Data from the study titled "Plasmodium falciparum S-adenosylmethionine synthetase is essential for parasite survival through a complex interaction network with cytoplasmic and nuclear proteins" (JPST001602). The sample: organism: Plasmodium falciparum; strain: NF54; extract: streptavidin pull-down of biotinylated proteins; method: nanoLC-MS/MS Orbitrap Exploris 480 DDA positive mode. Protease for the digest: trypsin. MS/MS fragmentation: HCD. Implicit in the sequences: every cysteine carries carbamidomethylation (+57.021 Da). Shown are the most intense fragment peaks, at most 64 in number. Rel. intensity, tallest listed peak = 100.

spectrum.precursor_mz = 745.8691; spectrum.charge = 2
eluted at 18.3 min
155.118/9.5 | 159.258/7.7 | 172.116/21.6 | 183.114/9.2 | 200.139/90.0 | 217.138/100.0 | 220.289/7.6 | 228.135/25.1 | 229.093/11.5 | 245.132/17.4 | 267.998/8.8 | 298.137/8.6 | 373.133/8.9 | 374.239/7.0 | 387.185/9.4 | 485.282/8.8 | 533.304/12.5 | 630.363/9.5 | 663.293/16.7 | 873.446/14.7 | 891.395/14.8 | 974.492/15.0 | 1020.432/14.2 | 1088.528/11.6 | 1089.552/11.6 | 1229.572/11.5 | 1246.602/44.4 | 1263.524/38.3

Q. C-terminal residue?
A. It is lysine (K).

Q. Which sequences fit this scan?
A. MIGTNTNEQQNIK [confident]

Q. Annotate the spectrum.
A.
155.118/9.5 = n/a | 159.258/7.7 = n/a | 172.116/21.6 = n/a | 183.114/9.2 = n/a | 200.139/90.0 = int(NI-CO) | 217.138/100.0 = a2 | 220.289/7.6 = n/a | 228.135/25.1 = int(NI) | 229.093/11.5 = n/a | 245.132/17.4 = b2 | 267.998/8.8 = n/a | 298.137/8.6 = n/a | 373.133/8.9 = n/a | 374.239/7.0 = y3 | 387.185/9.4 = n/a | 485.282/8.8 = n/a | 533.304/12.5 = n/a | 630.363/9.5 = y5 | 663.293/16.7 = n/a | 873.446/14.7 = y7 | 891.395/14.8 = n/a | 974.492/15.0 = y8 | 1020.432/14.2 = n/a | 1088.528/11.6 = y9 | 1089.552/11.6 = n/a | 1229.572/11.5 = y11-NH3 | 1246.602/44.4 = y11 | 1263.524/38.3 = n/a

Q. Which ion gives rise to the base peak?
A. The annotation at m/z 217.138 is a2, which stands for the first 2 residues (MI), charge 1+, minus CO.

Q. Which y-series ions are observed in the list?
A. y3, y5, y7, y8, y9 and y11.